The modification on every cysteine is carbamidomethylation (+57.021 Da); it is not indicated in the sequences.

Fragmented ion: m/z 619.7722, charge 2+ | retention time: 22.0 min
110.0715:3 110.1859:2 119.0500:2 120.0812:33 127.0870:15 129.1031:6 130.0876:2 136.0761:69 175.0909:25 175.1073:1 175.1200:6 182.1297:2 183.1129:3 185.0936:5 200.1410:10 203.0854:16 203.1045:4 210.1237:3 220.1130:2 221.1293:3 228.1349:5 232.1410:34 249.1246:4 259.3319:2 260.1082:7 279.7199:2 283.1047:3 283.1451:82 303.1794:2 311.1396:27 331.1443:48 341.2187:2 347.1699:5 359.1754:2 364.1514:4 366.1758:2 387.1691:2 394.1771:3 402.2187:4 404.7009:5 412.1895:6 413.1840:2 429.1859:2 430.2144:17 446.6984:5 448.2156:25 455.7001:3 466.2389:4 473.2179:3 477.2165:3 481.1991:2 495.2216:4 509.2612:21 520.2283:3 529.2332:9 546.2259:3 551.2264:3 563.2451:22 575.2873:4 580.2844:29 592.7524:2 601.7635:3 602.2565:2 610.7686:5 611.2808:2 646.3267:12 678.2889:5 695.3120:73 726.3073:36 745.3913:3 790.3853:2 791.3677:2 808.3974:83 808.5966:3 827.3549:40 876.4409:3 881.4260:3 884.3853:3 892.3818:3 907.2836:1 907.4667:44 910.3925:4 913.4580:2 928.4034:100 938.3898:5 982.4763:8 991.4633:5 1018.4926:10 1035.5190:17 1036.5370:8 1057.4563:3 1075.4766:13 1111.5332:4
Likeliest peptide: YFTTYDTN[Deamidated]GR (very strong)
Modified residues: deamidation on N8 | Chemical formula: C55H75N13O20 | Mass error: +3.8 ppm | Intensity explained: 49% | Bonds covered: 9 of 9 | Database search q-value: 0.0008 | Residues whose order the peaks leave open: none
Fragment ions:
120.0812  imm F
136.0761  imm Y
175.1073  int. TT-CO
175.1200  y1+
185.0936  int. TT-H2O
203.1045  int. TT
221.1293  int. FT-CO
232.1410  y2+
249.1246  int. FT
283.1451  a2+
311.1396  b2+
347.1699  y3+
394.1771  b3-H2O+
412.1895  b3+
448.2156  y4+
455.7001  y8-H2O++
495.2216  b4-H2O+
529.2332  y9-H2O++
546.2259  y5-NH3+
563.2451  y5+
610.7686  precursor-H2O++
726.3073  y6+
827.3549  y7+
892.3818  b7+
910.3925  y8-H2O+
928.4034  y8+
1057.4563  y9-H2O+
1075.4766  y9+

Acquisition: The sample was taken from Homo sapiens. Digestion of the proteins employed trypsin. Acquisition: HCD on Orbitrap Exploris 480.